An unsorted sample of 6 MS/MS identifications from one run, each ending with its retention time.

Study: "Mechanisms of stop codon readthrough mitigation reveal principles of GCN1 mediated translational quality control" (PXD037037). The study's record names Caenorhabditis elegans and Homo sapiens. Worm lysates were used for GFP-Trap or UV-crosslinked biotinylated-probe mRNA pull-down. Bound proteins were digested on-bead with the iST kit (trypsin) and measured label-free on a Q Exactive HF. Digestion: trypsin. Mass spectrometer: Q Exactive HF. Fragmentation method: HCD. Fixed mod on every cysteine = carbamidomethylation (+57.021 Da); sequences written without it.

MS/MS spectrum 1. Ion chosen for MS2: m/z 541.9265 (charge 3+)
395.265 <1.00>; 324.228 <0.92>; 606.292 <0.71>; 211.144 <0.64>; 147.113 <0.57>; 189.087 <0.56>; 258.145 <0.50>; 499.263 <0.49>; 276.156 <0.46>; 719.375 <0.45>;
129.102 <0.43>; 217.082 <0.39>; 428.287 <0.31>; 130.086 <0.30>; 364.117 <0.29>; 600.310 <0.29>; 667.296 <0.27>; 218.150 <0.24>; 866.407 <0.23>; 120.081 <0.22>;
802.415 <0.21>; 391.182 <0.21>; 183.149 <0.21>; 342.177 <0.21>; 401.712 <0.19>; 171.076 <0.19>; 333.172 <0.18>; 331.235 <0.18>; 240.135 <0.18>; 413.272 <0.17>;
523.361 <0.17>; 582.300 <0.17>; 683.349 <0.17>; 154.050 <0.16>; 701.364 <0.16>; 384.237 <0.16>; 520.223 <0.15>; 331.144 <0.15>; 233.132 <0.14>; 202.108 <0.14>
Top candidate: RLNDTTQQFEDEK - secure
Fragment assignments:
y1 147.113
y2-H2O 258.145
b4 499.263
y2 276.156
y1-H2O 129.102
y1-NH3 130.086
b5 600.310
y5 667.296
Imm-F 120.081
y3 391.182
b6-H2O^2+ 342.177
b5-H2O 582.300
b6-H2O 683.349
b6 701.364
b3 384.237
y4 520.223
Looks chimeric with: SEM[Oxidation]IGCIEK (2+, m/z 541.75): b2 217.082, b3 364.117, y5 606.292, y6 719.375, y7 866.407
Elution time: 42.8 minutes

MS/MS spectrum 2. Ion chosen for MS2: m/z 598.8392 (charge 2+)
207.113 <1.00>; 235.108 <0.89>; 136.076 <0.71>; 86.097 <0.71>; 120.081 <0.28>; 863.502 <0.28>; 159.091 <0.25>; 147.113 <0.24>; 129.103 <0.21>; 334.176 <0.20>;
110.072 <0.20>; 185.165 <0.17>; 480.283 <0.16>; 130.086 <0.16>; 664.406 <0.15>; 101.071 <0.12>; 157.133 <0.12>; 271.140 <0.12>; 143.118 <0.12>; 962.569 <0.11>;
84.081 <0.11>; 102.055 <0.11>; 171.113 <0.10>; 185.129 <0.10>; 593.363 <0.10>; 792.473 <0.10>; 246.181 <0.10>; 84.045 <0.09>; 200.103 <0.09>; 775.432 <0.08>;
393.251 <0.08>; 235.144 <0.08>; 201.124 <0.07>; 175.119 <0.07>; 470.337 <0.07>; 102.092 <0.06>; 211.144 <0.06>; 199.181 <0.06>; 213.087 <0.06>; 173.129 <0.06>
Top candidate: AYVAQALSFVK - secure
Fragment assignments:
a2 207.113
b2 235.108
Imm-Y 136.076
Imm-L/I 86.097
Imm-F 120.081
y8 863.502
y1 147.113
y1-H2O 129.103
b3 334.176
y4 480.283
y1-NH3 130.086
y6 664.406
Imm-Q 101.071
AL-CO internal 157.133
AQA internal 271.140
VA-CO internal 143.118
y9 962.569
Imm-K-NH3 84.081
VA internal 171.113
AL internal 185.129
y5 593.363
y7 792.473
y2 246.181
Imm-Q-NH3 84.045
AQ internal 200.103
y7-NH3 775.432
y3 393.251
LS internal 201.124
LS-CO internal 173.129
Elution time: 120.9 minutes

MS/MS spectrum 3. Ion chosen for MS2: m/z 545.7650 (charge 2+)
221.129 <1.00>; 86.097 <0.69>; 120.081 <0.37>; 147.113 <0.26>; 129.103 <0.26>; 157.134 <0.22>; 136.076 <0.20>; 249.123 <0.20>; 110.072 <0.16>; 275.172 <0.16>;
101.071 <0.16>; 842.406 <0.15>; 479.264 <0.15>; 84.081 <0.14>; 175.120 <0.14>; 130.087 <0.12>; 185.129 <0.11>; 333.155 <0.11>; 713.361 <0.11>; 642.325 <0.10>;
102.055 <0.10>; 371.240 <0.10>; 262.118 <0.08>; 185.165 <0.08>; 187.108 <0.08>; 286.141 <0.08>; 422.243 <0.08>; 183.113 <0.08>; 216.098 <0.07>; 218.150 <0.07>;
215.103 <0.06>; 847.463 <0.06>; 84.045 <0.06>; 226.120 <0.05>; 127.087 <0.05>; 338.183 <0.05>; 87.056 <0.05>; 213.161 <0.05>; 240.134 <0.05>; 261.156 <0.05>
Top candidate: TFEAYGFGAK - secure
Fragment assignments:
a2 221.129
Imm-F 120.081
y1 147.113
y1-H2O 129.103
Imm-Y 136.076
b2 249.123
y3 275.172
y8 842.406
y5 479.264
Imm-K-NH3 84.081
y1-NH3 130.087
GFGA internal 333.155
y7 713.361
y6 642.325
Imm-E 102.055
GFG internal 262.118
y4 422.243
y2 218.150
Imm-E-H2O 84.045
y5^2+ 240.134
Elution time: 85.8 minutes

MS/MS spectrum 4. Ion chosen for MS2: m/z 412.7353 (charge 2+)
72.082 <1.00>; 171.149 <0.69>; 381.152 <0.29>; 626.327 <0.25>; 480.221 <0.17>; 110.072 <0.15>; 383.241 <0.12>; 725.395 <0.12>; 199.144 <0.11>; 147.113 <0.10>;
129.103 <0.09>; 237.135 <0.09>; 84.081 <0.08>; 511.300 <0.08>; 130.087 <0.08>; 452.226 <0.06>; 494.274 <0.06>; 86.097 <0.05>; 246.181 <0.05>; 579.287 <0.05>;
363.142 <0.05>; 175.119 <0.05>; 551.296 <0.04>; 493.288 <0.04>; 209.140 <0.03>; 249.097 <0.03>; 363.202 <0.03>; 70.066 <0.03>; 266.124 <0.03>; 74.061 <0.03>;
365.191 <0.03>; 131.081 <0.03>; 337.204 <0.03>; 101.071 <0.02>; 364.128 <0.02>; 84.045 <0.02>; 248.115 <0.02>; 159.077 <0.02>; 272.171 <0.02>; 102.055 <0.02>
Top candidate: VVDQHVK - secure
Fragment assignments:
Imm-V 72.082
a2 171.149
DQH internal 381.152
y5 626.327
VDQH internal 480.221
Imm-H 110.072
y3 383.241
y6 725.395
b2 199.144
y1 147.113
y1-H2O 129.103
HV internal 237.135
Imm-K-NH3 84.081
y4 511.300
y1-NH3 130.087
y4-NH3 494.274
y2 246.181
b5 579.287
a5 551.296
y4-H2O 493.288
HV-CO internal 209.140
y6^2+ 363.202
QH internal 266.124
QHV internal 365.191
Imm-Q 101.071
Imm-Q-NH3 84.045
Elution time: 9.6 minutes

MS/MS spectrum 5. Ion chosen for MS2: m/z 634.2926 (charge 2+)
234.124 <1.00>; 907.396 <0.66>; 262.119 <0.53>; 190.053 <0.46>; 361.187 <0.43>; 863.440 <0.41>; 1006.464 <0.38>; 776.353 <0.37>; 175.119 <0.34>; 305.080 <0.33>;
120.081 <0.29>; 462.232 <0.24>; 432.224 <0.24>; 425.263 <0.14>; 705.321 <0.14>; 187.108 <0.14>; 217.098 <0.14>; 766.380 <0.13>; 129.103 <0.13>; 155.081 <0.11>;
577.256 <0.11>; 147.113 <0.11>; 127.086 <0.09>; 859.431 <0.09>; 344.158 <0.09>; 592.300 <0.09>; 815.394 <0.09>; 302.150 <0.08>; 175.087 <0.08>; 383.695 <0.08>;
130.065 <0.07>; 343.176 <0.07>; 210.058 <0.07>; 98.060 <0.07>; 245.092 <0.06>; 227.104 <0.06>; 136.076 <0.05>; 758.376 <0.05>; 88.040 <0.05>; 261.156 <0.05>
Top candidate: NFVMAQDTADR - secure
Fragment assignments:
a2 234.124
b8 907.396
b2 262.119
b3 361.187
y9 1006.464
y7 776.353
y1 175.119
Imm-F 120.081
y4 462.232
y6 705.321
y5 577.256
b3-NH3 344.158
b3-H2O 343.176
b2-NH3 245.092
Imm-D 88.040
Elution time: 60.5 minutes

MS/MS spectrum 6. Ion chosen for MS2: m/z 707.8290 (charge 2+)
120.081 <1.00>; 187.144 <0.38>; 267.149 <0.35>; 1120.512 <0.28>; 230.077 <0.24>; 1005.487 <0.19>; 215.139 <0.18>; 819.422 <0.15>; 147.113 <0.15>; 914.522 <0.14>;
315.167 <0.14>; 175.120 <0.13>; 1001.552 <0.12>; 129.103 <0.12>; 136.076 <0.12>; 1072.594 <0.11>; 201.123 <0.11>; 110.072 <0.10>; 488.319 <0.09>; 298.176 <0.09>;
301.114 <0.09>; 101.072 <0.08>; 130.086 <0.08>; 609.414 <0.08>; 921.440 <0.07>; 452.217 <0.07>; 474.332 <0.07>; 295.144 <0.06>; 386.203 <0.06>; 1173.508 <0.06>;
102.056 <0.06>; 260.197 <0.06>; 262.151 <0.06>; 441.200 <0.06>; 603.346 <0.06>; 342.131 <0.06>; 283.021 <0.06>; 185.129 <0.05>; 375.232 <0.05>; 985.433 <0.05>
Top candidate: FFDGESEDLISR - secure
Fragment assignments:
Imm-F 120.081
a2 267.149
y10 1120.512
y9 1005.487
y7 819.422
y1 175.120
IS internal 201.123
y4 488.319
b2 295.144
Imm-E 102.056
y2 262.151
y5 603.346
y3 375.232
Elution time: 105.2 minutes